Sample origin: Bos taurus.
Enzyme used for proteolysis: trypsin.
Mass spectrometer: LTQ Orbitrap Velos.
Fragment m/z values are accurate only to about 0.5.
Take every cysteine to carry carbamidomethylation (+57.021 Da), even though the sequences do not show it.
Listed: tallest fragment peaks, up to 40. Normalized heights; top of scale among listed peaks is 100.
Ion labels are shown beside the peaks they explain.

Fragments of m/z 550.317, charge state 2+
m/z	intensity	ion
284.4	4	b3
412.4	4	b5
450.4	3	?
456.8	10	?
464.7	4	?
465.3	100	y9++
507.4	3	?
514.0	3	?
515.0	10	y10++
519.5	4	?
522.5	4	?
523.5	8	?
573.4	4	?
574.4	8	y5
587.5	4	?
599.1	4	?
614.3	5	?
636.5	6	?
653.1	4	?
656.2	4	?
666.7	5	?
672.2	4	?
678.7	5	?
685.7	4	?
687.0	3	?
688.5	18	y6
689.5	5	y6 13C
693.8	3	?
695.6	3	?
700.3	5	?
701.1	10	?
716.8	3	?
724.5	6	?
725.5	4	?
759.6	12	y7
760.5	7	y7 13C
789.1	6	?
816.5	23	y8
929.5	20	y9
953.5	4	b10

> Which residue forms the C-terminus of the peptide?
The residue is lysine (K).

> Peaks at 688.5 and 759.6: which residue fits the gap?
The two peaks differ by 71.1; this matches alanine (A), residue mass 71.0.

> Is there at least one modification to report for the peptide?
Negative.

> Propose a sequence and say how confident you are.
AVLGANGWALK
Confidence: 99%
Alternatives: none in contention

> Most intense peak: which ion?
m/z 465.3, ion y9++, the last 9 residues (LGANGWALK), charge 2+.

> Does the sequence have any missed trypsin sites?
None present.

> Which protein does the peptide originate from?
3 beta-hydroxysteroid dehydrogenase/Delta 5-->4-isomerase (HSD3B, P14893), residues 165 to 175; the same sequence is also encoded elsewhere (other genes: 1).

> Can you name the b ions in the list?
b3, b5 and b10.